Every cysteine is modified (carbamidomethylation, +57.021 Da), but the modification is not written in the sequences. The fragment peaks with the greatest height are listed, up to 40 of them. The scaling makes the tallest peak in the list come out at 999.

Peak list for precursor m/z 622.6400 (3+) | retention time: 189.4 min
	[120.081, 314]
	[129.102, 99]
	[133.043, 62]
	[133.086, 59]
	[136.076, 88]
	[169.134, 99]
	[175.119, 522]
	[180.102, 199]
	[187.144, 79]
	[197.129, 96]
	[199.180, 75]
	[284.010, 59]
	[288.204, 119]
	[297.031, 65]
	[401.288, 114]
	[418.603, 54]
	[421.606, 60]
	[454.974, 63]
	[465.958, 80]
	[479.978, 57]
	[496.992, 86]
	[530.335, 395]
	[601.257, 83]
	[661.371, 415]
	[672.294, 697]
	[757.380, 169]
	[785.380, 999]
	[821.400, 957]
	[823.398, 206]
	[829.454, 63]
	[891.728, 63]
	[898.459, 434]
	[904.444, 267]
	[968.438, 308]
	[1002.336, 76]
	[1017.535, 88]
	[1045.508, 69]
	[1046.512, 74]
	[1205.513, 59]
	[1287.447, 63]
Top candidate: GEREEAILM[+15.9949]CMEIIR - 0.90
Molecular formula: C76H132N22O26S3
Monoisotopic mass: 1864.8845 Da
Error: +7.3 ppm
Explained intensity: 72%
Bonds covered: 10 of 14
From protein: General transcription factor 3C polypeptide 3 (GTF3C3, Q9Y5Q9)
Neutral mass: 1864.898 Da
Interpreted peaks: 785.380 = b7, 821.400 = y6, 672.294 = b6, 175.119 = y1, 898.459 = b8, 661.371 = y5, 530.335 = y4, 968.438 = y7, 904.444 = y7-CH4SO, 757.380 = a7, 288.204 = y2, 401.288 = y3, 601.257 = b5, 1046.512 = b9+i, 1045.508 = b9, 133.043 = Imm-C(cam)

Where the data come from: Taxonomy: Homo sapiens. The sample: strain: HEK293T; material: cells; method: Q Exactive, data-dependent MS/MS. Peptides were generated by digestion with trypsin. The peptide ions were fragmented by HCD.